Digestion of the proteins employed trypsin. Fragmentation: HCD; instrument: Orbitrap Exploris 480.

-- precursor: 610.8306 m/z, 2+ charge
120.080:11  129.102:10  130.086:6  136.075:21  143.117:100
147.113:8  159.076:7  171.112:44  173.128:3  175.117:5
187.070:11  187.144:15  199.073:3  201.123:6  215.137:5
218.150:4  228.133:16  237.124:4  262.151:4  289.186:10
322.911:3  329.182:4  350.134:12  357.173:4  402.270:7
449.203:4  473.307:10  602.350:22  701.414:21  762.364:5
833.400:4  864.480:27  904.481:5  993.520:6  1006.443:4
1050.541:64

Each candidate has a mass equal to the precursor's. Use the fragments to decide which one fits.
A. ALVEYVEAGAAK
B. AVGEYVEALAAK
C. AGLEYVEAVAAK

Answer: B
Looking at matched b and y ions, we get 3 for A, 13 for B and 5 for C.

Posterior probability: 99%
Annotation: 147.113 y1, 218.150 y2, 289.186 y3, 402.270 y4, 473.307 y5, 602.350 y6, 701.414 y7, 864.480 y8, 993.520 y9, 1050.541 y10, 171.112 b2, 228.133 b3, 357.173 b4, 129.102 y1-H2O, 130.086 y1-NH3, 201.123 y2-NH3, 143.117 a2, 329.182 a4, 159.076 GE-CO internal, 187.070 GE internal, 350.134 GEY internal, 449.203 VGEY internal, 136.075 Imm-Y